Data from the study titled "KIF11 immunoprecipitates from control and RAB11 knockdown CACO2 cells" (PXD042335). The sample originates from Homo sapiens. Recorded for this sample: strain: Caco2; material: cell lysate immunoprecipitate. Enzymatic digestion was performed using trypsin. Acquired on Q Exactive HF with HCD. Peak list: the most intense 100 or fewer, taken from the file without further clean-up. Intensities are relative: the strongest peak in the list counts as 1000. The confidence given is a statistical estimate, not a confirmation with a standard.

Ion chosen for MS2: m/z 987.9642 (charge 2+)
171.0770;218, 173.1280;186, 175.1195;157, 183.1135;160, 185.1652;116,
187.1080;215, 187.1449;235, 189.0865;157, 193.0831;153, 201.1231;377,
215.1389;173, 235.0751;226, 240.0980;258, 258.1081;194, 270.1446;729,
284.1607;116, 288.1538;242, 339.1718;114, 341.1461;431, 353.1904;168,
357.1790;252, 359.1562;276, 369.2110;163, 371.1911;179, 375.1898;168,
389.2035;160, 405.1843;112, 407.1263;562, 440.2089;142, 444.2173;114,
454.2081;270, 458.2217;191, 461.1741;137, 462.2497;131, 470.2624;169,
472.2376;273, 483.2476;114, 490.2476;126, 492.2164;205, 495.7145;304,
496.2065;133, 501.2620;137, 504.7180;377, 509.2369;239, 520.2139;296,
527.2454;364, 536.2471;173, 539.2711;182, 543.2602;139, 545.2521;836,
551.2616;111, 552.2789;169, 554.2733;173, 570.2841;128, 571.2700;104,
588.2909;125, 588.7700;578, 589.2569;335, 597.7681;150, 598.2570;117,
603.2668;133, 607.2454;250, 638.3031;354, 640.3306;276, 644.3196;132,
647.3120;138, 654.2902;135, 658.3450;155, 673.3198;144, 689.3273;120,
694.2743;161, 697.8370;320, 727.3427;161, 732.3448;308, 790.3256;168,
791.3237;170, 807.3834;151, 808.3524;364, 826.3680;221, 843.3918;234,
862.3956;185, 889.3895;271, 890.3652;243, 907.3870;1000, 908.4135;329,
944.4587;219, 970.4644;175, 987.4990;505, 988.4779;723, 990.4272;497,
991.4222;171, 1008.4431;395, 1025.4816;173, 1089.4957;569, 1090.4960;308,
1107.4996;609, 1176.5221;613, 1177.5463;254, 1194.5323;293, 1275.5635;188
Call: M[+15.9949]SGDLSSNVTVSVTSSTISS
Estimated confidence: secure, 99%
Modifications: oxidation on M1; Chemical formula: C78H135N21O36S; Calculated mass: 1973.9099 Da; Share of listed intensity explained: 31%; Backbone bonds with an ion: 10 of 19; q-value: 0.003; From protein: Keratin, type II cytoskeletal 2 epidermal (KRT2, P35908); Protein positions: 491-510; Neutral mass: 1973.914 Da; Order not shown by the fragments: M1-S2, G3-D4, N8-V9, V13-I18
Interpreted peaks: b2-CH4SO = 171.0770, y2 = 193.0831, b2 = 235.0751, y3-H2O = 288.1538, int(SVTS) = 375.1898, y4-H2O = 389.2035, b4 = 407.1263, a5 = 492.2164, b5 = 520.2139, b6 = 607.2454, b7 = 694.2743, b9-CH4SO = 843.3918, b9-H2O = 889.3895, b9-NH3 = 890.3652, b9 = 907.3870, b10-H2O = 990.4272, b10-H2O isotope = 991.4222, b10 = 1008.4431, b11-H2O = 1089.4957, b11-H2O isotope = 1090.4960, b11 = 1107.4996, b12-H2O = 1176.5221, b12 = 1194.5323